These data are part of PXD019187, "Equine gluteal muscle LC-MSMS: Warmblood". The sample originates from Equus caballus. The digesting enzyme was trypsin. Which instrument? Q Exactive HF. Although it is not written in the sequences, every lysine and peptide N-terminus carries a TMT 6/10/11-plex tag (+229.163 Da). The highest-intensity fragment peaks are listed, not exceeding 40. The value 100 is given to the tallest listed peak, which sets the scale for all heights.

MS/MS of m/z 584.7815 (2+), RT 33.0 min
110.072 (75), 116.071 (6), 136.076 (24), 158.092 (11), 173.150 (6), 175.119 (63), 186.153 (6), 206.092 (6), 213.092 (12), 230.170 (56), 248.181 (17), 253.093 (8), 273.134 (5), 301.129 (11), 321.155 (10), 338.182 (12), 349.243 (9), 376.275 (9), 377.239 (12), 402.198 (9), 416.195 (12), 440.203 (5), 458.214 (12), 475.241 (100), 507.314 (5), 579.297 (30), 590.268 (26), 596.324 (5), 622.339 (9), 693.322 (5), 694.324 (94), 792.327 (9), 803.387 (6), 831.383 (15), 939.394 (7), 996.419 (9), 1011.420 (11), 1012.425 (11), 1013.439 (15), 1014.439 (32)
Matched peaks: immonium H at 110.072; immonium Y at 136.076; y1-NH3 at 158.092; y1 at 175.119; tag ion at 230.170; internal DH at 253.093; internal HY-CO at 273.134; internal HY at 301.129; y2-NH3 at 321.155; y2 at 338.182; a1 at 349.243; b1 at 377.239; b5 2+ at 416.195; y3-NH3 at 458.214; y3 at 475.241; b3 at 579.297; y4 at 590.268; b4 at 694.324; y6 at 792.327; a5 at 803.387; b5 at 831.383
Top hit: FSDDHYR (99%)
Modified residues: only the fixed ones; Elemental formula: C49[13C]4H74N13[15N]O16; Theoretical neutral mass: 1167.5512 Da; Cleavages seen: 5 of 6; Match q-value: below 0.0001; Protein: NAD(P) transhydrogenase, mitochondrial (NNT, A0A3Q2HMT7); Protein's organism: Equus caballus; Observed mass: 1167.548 Da; Residues the ladder does not order: S2-D3